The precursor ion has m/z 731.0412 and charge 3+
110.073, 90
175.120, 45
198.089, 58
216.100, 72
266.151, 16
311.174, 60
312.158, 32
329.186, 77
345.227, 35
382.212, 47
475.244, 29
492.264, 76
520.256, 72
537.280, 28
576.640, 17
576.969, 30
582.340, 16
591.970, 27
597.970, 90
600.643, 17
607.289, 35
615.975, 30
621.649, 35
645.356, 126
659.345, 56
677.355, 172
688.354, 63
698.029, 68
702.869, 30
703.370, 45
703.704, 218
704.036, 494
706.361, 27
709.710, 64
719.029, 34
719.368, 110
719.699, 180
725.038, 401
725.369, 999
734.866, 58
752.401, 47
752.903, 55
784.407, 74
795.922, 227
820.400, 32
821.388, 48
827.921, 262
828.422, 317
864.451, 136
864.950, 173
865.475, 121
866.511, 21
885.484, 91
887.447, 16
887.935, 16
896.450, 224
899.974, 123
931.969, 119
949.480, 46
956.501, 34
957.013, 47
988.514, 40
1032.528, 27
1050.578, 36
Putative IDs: {"QSLAHSVDFTRPGTASTM[Oxidation]LR": 0.99}
Mods: oxidation on M18
Elemental formula: C92H151N29O31S
Calculated mass: 2190.0852 Da
Explained intensity: 73%
Organism: Homo sapiens
Order not fixed by the main ion series: F9-R11, P12-A15, T17-L19
Fragment assignments: precursor-NH3+++ 725.369, precursor-H2O+++ 725.038, b16++ 828.422, y15++ 827.921, y15-CH4SO++ 795.922, y16++ 896.450, y16-CH4SO++ M+1 864.950, y12++ 677.355, y16-CH4SO++ 864.451, y12-CH4SO++ 645.356, y17-CH4SO++ 899.974, y17++ 931.969, y9-CH4SO 885.484, imm. H 110.073, b3 329.186, y14++ 784.407, b5-NH3 520.256, b2 216.100, precursor-CH4SO+++ 709.710, y19+++ 688.354, b3-H2O 311.174, b2-H2O 198.089, y13++ 734.866, y18+++ 659.345, y14-CH4SO++ M+1 752.903, b8-NH3 821.388, y14-CH4SO++ 752.401, b4-H2O 382.212, y9 949.480, y1 175.120, y13-CH4SO++ M+1 703.370, y18++ 988.514, b6-NH3 607.289, y17+++ 621.649, b8-H2O 820.400, y5++ 312.158, y13-CH4SO++ 702.869, y9++ 475.244, b5 537.280, b7-NH3 706.361, y16-H2O++ 887.447, y16-NH3++ 887.935

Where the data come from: Organism(s): Homo sapiens. The enzyme used for digestion was trypsin. Fragmented using HCD.